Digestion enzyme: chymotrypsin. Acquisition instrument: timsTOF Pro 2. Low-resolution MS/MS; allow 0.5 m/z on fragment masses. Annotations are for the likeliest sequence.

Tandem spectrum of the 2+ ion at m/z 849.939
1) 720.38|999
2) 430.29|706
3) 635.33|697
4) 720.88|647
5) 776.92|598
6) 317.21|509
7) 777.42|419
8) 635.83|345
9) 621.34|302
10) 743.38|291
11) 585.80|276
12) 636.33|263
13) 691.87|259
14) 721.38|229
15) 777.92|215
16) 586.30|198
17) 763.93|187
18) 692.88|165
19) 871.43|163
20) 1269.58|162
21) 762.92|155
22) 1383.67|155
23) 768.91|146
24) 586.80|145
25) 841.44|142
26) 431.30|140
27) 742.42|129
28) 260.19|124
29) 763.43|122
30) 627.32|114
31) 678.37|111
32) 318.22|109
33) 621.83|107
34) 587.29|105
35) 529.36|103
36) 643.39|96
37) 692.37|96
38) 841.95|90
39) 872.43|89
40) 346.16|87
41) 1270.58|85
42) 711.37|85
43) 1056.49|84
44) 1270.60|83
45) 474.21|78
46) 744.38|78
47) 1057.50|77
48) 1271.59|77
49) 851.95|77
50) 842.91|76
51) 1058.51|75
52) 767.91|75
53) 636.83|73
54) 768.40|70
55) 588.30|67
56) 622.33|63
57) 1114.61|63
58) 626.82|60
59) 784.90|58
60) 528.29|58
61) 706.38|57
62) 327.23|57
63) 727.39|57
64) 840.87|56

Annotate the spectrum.
* 260.19 = y_2
* 317.21 = y_3
* 346.16 = b_3
* 430.29 = y_4
* 431.30 = y_4 isotope
* 474.21 = b_4
* 529.36 = y_5
* 585.80 = b_10²⁺
* 587.29 = b_5
* 635.33 = b_11²⁺
* 643.39 = y_6
* 691.87 = b_12²⁺
* 720.38 = b_13²⁺
* 743.38 = b_6
* 744.38 = b_6 isotope
* 776.92 = b_14²⁺
* 840.87 = prec-H2O²⁺
* 871.43 = b_7
* 872.43 = b_7 isotope
* 1056.49 = b_9
* 1269.58 = b_11
* 1270.58 = b_11 isotope

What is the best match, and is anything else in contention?
SEEQLRQGQNVIGLQ
Chance of being right: 99%

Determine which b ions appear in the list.
b3, b4, b5, b6, b7, b9, b10, b11, b12, b13 and b14.